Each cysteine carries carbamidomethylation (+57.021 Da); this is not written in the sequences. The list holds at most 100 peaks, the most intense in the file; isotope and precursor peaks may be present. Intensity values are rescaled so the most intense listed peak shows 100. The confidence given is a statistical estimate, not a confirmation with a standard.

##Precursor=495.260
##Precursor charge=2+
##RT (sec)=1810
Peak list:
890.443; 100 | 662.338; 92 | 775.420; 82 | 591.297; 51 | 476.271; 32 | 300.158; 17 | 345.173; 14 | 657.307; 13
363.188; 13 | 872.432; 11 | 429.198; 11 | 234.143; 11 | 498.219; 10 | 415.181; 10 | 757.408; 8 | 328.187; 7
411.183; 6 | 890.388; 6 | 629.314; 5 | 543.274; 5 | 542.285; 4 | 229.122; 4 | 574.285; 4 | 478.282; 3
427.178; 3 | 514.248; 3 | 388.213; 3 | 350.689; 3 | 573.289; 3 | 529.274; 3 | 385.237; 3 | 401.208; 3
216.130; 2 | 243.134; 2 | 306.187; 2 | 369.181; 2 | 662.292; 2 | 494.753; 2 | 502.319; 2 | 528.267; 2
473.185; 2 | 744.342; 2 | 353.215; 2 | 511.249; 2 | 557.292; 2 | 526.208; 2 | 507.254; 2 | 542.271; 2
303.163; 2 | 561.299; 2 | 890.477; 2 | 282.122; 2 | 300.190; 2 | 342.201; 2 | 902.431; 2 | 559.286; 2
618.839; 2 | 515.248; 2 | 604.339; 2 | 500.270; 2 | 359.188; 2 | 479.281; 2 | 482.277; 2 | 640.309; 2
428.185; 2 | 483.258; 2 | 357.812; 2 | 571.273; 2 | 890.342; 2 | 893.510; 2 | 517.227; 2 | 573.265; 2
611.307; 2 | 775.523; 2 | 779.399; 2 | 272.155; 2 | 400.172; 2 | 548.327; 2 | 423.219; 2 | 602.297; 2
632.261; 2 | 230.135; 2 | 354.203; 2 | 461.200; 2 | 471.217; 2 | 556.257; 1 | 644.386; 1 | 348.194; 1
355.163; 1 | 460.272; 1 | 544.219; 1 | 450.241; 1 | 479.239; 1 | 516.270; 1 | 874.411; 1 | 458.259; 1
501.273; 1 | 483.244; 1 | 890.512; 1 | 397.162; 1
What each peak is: 234.143 (y2); 243.134 (int LE); 300.190 (a3); 328.187 (b3); 345.173 (y3-H2O); 363.188 (y3); 388.213 (y7++); 415.181 (int DLAD); 429.198 (int ADLE); 458.259 (y4-H2O); 476.271 (y4); 514.248 (b5); 515.248 (b5 13C); 573.289 (y5-H2O); 591.297 (y5); 662.338 (y6); 757.408 (y7-H2O); 775.420 (y7); 872.432 (y8-H2O); 890.443 (y8)
Match: VDLADLESK
Certainty: 0.99
Competing matches: none found
Modifications: none
Molecular formula: C42H72N10O17
Calculated mass: 988.5077 Da
Bonds covered: 7 of 8
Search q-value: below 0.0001
Species: Caulobacter vibrioides
Neutral mass: 988.505 Da
Residues the ladder does not order: S8-K9

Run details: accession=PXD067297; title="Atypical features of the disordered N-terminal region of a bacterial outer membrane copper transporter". Source species: Caulobacter vibrioides NA1000. Recorded for this sample: strain: NA1000; medium: PYE. The digesting enzyme was trypsin. Instrument: timsTOF Pro.